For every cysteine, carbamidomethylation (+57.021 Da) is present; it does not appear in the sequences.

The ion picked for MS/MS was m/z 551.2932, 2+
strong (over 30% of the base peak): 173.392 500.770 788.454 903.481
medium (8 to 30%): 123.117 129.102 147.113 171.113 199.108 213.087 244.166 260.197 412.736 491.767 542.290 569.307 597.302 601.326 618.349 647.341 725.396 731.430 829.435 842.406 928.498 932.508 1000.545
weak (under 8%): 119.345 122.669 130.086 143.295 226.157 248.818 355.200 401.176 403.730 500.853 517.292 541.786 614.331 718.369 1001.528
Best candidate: TPDGLTQELK
P(correct): 0.99
Runners-up: nothing close
Formula: C47H80N12O18
Source protein: 1-acyl-sn-glycerol-3-phosphate acyltransferase (plsC1, A0A0D8FU43)
Residues: 147-156
Precursor neutral mass: 1100.572 Da
Order not fixed by the main ion series: Q7-E8
Fragment assignments:
147.113	y1
260.197	y2
517.292	y4
618.349	y5
731.430	y6
788.454	y7
903.481	y8
1000.545	y9
500.770	y9++
199.108	b2
129.102	y1-H2O
130.086	y1-NH3
601.326	y5-NH3
491.767	y9-H2O++
171.113	a2
542.290	precursor-H2O++
213.087	internal PD

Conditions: The sample under study is from Ferrimicrobium acidiphilum DSM 19497. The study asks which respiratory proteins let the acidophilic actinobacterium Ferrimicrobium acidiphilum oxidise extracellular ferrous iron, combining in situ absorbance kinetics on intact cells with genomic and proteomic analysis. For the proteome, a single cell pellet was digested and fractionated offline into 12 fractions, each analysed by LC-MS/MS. Recorded for this sample: run type: fraction series; strain: DSM 19497; material: cells; fraction: basic reverse phase fraction 04. The protease used was trypsin. The mass spectrometer used was Orbitrap Fusion, with HCD as the fragmentation method.